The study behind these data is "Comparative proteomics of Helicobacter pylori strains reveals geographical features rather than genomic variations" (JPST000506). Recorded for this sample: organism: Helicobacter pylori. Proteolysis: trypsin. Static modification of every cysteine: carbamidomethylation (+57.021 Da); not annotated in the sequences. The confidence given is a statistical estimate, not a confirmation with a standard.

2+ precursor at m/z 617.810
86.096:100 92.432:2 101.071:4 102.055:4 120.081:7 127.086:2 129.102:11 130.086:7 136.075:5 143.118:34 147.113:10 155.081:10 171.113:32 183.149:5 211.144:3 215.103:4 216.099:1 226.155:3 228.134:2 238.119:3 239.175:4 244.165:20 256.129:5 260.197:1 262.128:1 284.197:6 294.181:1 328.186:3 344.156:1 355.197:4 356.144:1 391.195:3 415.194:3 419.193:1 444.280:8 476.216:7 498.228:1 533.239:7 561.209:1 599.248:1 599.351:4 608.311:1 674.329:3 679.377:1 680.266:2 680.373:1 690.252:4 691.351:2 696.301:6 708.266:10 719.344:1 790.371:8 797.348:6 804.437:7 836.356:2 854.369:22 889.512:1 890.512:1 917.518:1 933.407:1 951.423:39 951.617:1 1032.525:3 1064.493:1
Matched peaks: y1 (147.113) | y2 (244.165) | y4 (533.239) | y5 (696.301) | y6 (797.348) | y7 (854.369) | y8 (951.423) | y8²⁺ (476.216) | b2 (171.113) | b3 (284.197) | y1-H2O (129.102) | y1-NH3 (130.086) | y2-H2O (226.155) | y3-H2O (355.197) | y7-H2O (836.356) | y8-H2O (933.407) | a2 (143.118) | int(PG-CO) (127.086) | int(PG) (155.081) | int(LP-CO) (183.149) | int(LP) (211.144) | int(PGT-H2O) (238.119) | int(PGT) (256.129) | int(PGTY) (419.193) | int(PGTYCE) (708.266) | imm. L/I (86.096) | imm. E (102.055) | imm. Y (136.075)
Match: GILPGTYCEPK, probability 99%
Elemental formula: C55H87N13O17S | Calculated mass: 1233.6064 Da | Intensity explained: 80% | Cleavages seen: 8 of 10 | Neutral mass: 1233.605 Da | Order not shown by the fragments: G1-I2, C8-E9